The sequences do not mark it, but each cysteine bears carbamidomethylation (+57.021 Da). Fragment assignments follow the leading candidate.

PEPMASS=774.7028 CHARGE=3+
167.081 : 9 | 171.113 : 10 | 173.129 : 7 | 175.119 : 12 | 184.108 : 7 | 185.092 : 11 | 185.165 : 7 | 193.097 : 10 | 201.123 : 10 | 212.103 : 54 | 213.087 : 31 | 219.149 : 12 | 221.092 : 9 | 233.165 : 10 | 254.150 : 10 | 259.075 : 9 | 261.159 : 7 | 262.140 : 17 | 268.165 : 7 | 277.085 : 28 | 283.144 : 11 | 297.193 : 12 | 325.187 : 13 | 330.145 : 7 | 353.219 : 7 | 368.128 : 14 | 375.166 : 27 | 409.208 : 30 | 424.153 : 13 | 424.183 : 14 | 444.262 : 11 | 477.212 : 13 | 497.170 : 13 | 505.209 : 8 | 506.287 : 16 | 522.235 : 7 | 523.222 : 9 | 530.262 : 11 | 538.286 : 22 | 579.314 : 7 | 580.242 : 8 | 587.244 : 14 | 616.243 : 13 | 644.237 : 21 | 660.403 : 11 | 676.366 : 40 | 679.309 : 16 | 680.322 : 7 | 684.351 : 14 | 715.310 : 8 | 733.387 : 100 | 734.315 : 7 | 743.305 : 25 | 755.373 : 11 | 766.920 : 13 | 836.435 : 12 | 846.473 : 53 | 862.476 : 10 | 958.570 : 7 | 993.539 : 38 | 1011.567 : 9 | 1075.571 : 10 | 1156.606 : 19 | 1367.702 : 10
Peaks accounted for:
m/z 262.140: y2
m/z 409.208: y3
m/z 579.314: y5
m/z 676.366: y6
m/z 733.387: y7
m/z 846.473: y8
m/z 993.539: y9
m/z 1156.606: y10
m/z 1367.702: y12
m/z 684.351: y12++
m/z 221.092: b2
m/z 368.128: b3
m/z 497.170: b4
m/z 644.237: b5
m/z 743.305: b6
m/z 580.242: b5-CH4SO
m/z 679.309: b6-CH4SO
m/z 193.097: a2
m/z 616.243: a5
m/z 715.310: a6
m/z 171.113: internal LG
m/z 184.108: internal PN-CO
m/z 185.092: internal PD-CO
m/z 212.103: internal PN
m/z 213.087: internal PD
m/z 233.165: internal FL-CO
m/z 259.075: internal M[Oxidation]E-H2O
m/z 261.159: internal FL
m/z 268.165: internal LGP
m/z 277.085: internal M[Oxidation]E
m/z 325.187: internal LGPG
m/z 375.166: internal PNY
m/z 424.153: internal M[Oxidation]EF
m/z 424.183: internal PDPN
m/z 522.235: internal PNYF
m/z 523.222: internal M[Oxidation]EFV
m/z 530.262: internal PGLFD
m/z 587.244: internal PDPNY
m/z 734.315: internal PDPNYF
Candidate peptides:
* GYM[Oxidation]EFVPDPNYFLGPGLFDK (0.99)
Observed mass: 2321.087 Da

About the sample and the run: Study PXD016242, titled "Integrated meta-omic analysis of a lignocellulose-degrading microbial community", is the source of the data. Sample details: organism: SEM1b microbial consortium (Ruminiclostridium thermocellum, Coprothermobacter proteolyticus, Methanothermobacter thermautotrophicus and others); material: cells from culture; medium: spruce cellulose medium; time: 23 h. enzyme=trypsin. How were the spectra acquired? On Q Exactive, using HCD.